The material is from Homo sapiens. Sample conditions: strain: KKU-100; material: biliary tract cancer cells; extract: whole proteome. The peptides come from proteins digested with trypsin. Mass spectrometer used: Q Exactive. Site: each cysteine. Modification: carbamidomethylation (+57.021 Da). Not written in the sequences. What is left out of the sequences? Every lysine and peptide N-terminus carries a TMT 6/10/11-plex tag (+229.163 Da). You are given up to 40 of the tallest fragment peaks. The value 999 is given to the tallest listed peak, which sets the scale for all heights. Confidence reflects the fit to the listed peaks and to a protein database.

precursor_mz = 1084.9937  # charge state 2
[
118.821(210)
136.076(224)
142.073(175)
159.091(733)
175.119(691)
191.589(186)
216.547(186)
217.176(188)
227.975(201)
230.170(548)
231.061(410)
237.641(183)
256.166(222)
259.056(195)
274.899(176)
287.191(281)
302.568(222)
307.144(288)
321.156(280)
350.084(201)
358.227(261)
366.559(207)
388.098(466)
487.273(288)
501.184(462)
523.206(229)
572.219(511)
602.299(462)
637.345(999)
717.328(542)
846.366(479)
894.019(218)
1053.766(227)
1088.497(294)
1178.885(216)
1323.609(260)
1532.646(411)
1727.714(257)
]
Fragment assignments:
136.076: immonium Y
159.091: immonium W
175.119: y1
230.170: tag ion
231.061: internal-DD
287.191: b1
321.156: y2-NH3
358.227: b2
487.273: b3
602.299: b4
637.345: y4
717.328: b5
846.366: b6
1088.497: b8
1323.609: y10
1532.646: b12
Call: GAEDDELEEEADWIYR
ID confidence: near certain, 99%
Molecular formula: C91[13C]4H138N21[15N]O36; Precursor mass error: -0.9 ppm; Bond coverage: 9 of 15; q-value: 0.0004; Organism: Homo sapiens